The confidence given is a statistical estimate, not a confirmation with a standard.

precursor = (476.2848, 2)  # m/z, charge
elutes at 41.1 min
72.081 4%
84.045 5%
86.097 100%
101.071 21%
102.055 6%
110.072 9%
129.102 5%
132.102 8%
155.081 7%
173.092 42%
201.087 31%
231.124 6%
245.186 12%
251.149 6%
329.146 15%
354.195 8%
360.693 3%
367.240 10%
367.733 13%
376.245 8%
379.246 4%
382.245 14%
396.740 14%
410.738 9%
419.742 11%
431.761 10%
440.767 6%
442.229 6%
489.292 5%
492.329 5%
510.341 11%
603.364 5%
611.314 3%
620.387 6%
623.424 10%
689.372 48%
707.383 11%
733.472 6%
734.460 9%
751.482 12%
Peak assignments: 132.10 = y1, 245.19 = y2, 382.25 = y3, 510.34 = y4, 623.42 = y5, 751.48 = y6, 376.25 = y6²⁺, 440.77 = y7²⁺, 201.09 = b2, 329.15 = b3, 442.23 = b4, 707.38 = b6, 354.20 = b6²⁺, 410.74 = b7²⁺, 492.33 = y4-H2O, 734.46 = y6-NH3, 367.73 = y6-NH3²⁺, 431.76 = y7-H2O²⁺, 689.37 = b6-H2O, 173.09 = a2, 251.15 = HI internal, 379.25 = IKH internal, 84.05 = imm. E-H2O, 86.10 = imm. L/I, 101.07 = imm. Q, 102.06 = imm. E, 110.07 = imm. H
Top hit: AEQIKHIL (99%)
PTMs: none
Elemental formula: C43H74N12O12
Explained intensity: 84%
Bond coverage: 7 of 7
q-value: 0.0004

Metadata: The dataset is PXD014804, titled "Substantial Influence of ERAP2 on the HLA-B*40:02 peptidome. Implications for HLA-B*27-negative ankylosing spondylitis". Organism: Homo sapiens. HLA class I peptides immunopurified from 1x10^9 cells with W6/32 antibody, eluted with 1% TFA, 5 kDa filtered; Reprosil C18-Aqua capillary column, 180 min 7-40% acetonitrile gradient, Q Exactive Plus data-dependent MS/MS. Conditions of this sample: strain: HMy2.C1R transfected with HLA-B*40:02; material: B lymphoblastoid cells; extract: HLA class I-bound peptides (W6/32 immunoaffinity, acid elution). Note that the peptides were measured with no protease digestion. Acquired with HCD fragmentation.